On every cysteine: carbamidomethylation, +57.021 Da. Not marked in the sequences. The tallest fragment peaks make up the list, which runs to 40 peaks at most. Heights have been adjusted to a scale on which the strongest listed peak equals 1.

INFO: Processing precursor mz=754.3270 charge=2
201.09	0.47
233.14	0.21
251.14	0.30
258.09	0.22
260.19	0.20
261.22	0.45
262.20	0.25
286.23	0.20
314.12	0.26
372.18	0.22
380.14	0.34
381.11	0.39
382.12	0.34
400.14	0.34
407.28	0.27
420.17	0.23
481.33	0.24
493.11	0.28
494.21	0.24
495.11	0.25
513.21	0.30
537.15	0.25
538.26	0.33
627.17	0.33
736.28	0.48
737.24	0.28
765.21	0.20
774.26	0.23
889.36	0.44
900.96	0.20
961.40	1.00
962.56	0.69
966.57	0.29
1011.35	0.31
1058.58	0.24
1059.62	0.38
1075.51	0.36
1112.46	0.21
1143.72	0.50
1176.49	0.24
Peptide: EAMTGEDFGYM(+15.99)LK 0.99
Mods: oxidation on M11 | Theoretical neutral mass: 1506.6371 Da | Precursor neutral mass: 1506.639 Da
Fragment matches:
- b2, 201.09
- y7, 889.36
- y9, 1075.51
- y9^2+, 538.26
- y5, 627.17
- y3, 407.28
- b3-18, 314.12
- y10, 1176.49
- y6, 774.26
- y2, 260.19

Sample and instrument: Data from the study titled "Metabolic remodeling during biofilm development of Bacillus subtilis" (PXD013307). The sample comes from Bacillus subtilis subsp. subtilis NCIB 3610 = ATCC 6051 = DSM 10. The sample: strain: NCIB 3610; material: pellicle biofilm cells; time: 28 h. Proteolysis was carried out with trypsin. The spectra were recorded with HCD fragmentation. MS2 resolution: low (0.5 m/z tolerance).